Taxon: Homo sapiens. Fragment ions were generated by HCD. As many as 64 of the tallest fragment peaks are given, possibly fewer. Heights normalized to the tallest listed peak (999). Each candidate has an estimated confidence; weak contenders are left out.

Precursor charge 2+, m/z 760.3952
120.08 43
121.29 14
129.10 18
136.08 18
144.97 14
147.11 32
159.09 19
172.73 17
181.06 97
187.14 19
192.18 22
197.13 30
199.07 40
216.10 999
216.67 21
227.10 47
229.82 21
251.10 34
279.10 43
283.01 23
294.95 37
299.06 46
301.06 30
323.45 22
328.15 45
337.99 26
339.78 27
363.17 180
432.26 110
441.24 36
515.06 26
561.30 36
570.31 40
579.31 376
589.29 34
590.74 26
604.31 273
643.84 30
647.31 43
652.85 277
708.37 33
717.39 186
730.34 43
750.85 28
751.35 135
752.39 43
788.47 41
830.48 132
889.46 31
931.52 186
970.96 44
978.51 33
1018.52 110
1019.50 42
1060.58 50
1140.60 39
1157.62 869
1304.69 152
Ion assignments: immonium F 120.08; y1-H2O 129.10; y1 147.11; b2-NH3 199.07; b2 216.10; int PE 227.10; int PET 328.15; b3 363.17; y3 432.26; int PETL 441.24; y10-H2O 2+ 570.31; y10 2+ 579.31; y5 604.31; y11-H2O 2+ 643.84; y11 2+ 652.85; y6 717.39; y7 830.48; y8 931.52; y10-NH3 1140.60; y10 1157.62; y11 1304.69
First choice: SQFPETLLGDREK (99%)
Formula: C66H106N18O23
Calculated monoisotopic mass: 1518.7678 Da
Mass error: +5.3 ppm
Matched intensity: 75%
Bonds covered: 8 of 12
Taxon: Homo sapiens
Neutral mass: 1518.776 Da
Order not shown by the fragments: S1-Q2, P4-E5, G9-D10, R11-E12